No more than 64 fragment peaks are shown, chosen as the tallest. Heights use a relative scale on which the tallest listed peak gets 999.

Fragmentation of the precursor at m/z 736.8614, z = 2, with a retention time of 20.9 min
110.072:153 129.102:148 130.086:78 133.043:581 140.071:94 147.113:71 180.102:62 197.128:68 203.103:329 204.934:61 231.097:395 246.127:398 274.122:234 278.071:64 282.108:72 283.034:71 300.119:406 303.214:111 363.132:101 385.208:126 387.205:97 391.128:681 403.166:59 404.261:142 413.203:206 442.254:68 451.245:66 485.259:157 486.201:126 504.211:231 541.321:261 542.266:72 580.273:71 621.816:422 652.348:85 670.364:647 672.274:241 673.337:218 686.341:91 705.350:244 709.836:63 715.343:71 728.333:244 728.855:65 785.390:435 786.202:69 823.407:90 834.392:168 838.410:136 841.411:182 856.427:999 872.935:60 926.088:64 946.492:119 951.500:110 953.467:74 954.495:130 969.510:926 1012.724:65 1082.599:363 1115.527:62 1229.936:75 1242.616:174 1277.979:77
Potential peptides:
#1 TEC[Carbamidomethyl]LLADEHTRK, 99%
Mods: carbamidomethylation on C3 | Precursor mass error: -0.5 ppm | Explained intensity: 69% | Backbone bonds with an ion: 11 of 11 | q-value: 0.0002 | Species: Sparus aurata | Residues whose order the peaks leave open: none
Ions assigned:
y1: 147.11
y2: 303.21
y3: 404.26
y4: 541.32
y5: 670.36
y6: 785.39
y7: 856.43
y8: 969.51
y8++: 485.26
y9: 1082.60
y10: 1242.62
y10++: 621.82
y11++: 686.34
b2: 231.10
b3: 391.13
b4: 504.21
y1-H2O: 129.10
y1-NH3: 130.09
y5-H2O: 652.35
y7-H2O: 838.41
y8-H2O: 951.50
b4-H2O: 486.20
a2: 203.10
a3: 363.13
int. C[Carbamidomethyl]L-CO: 246.13
int. C[Carbamidomethyl]L: 274.12
int. C[Carbamidomethyl]LL: 387.21
int. EC[Carbamidomethyl]L: 403.17
immonium H: 110.07
immonium C(cam): 133.04

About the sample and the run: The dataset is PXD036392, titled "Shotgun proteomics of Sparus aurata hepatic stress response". Origin (species): Sparus aurata. The proteins underwent trypsin digestion. These spectra were measured on Q Exactive.